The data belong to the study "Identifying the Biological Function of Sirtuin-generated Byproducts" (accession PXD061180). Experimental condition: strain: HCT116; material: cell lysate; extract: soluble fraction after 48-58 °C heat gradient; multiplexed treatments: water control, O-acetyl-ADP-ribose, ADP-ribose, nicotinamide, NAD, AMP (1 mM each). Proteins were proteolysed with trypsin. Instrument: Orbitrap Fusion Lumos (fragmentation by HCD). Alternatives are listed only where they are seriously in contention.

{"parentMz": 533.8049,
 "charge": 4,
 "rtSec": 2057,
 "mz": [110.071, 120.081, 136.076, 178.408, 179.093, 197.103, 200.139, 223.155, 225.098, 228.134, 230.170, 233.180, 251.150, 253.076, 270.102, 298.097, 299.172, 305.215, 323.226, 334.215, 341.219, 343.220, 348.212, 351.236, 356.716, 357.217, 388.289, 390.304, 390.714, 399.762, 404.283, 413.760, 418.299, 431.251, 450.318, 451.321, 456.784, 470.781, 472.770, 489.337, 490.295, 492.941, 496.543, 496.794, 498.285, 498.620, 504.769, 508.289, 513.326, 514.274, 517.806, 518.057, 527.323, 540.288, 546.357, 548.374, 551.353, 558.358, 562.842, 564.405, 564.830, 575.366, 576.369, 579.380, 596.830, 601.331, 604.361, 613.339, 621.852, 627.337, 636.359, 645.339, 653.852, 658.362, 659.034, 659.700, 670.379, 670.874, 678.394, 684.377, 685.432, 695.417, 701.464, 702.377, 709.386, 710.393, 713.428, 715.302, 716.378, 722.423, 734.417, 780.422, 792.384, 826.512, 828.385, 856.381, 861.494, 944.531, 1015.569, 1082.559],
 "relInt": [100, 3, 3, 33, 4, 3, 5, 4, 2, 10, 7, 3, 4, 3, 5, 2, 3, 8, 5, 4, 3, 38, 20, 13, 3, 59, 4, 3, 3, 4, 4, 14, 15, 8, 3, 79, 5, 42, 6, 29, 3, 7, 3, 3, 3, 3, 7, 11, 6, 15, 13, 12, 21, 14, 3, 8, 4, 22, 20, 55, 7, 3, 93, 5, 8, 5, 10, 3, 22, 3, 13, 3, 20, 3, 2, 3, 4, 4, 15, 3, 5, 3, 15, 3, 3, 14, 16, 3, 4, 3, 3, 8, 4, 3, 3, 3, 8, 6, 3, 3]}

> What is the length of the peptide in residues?
Number of residues: 13.

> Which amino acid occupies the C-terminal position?
Lysine (K).

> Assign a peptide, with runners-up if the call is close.
(tmtpro)-LASHLNLAM(ox)C(cam)HLK(tmtpro) [99%]

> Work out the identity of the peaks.
110.071 (immonium H), 197.103 (int. SH-CO), 200.139 (int. LN-CO), 223.155 (int. HL-CO), 225.098 (int. SH), 228.134 (int. LN), 251.150 (int. HL), 270.102 (int. C(cam)H-CO), 298.097 (int. C(cam)H), 299.172 (int. NLA), 305.215 (cleaved tag), 341.219 (int. LNL), 348.212 (b4-H2O++), 351.236 (y3++), 357.217 (b4++), 390.304 (a1), 413.760 (b5++), 418.299 (b1), 431.251 (y4++), 451.321 (y1), 470.781 (b6++), 472.770 (y5-CH4SO++), 489.337 (b2), 504.769 (y5++), 508.289 (y6-CH4SO++), 517.806 (prec-CH4SO++++), 518.057 (prec-CH4SO++++ M+1), 527.323 (b7++), 540.288 (y6++), 548.374 (a3), 558.358 (b3-H2O), 562.842 (b8++), 564.405 (y2), 564.830 (y7-CH4SO++), 576.369 (b3), 596.830 (y7++), 621.852 (y8-CH4SO++), 636.359 (b9++), 645.339 (y8-NH3++), 653.852 (y8++), 678.394 (y9-CH4SO++), 685.432 (a4), 695.417 (b4-H2O), 701.464 (y3), 710.393 (y9++), 713.428 (b4), 716.378 (b10++), 826.512 (b5), 861.494 (y4), 944.531 (y5-CH4SO), 1015.569 (y6-CH4SO)

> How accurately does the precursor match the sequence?
m/z calculated: 533.8046. Resulting error: +0.6 ppm.

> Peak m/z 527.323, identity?
m/z 527.323, ion b7++, the first 7 residues (LASHLNL), charge 2+.